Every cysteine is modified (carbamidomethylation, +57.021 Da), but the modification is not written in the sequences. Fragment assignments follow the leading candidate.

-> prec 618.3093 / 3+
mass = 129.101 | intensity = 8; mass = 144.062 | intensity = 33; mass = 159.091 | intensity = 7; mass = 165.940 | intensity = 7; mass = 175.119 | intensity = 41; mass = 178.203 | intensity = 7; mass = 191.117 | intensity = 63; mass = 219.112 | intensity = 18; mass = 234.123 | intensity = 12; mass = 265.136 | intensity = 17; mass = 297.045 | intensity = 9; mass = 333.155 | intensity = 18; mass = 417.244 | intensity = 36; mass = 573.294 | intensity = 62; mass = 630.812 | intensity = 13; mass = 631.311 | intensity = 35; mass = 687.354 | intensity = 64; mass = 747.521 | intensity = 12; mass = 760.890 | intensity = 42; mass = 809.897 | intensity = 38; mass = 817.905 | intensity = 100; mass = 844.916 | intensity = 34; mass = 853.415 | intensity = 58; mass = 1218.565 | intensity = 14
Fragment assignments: y10^2 at 630.812; y11^2 +L at 687.354; y12^2 +M(ox) at 760.890; y13^2 +N at 817.905; b2 +AF at 219.112; b3 +N at 333.155; y1-H2O at 129.101; a2 at 191.117
Best hit: AFNM(ox)LFH(ox)RAIEQTDK (prob. 30%)
Neutral mass: 1851.906 Da

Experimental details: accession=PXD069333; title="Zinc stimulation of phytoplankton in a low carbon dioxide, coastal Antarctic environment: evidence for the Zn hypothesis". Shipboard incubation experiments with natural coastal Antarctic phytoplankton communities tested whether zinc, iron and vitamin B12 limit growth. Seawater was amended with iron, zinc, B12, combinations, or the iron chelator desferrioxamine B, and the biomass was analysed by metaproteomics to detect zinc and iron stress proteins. Protease used: trypsin. Acquisition instrument: Orbitrap Fusion.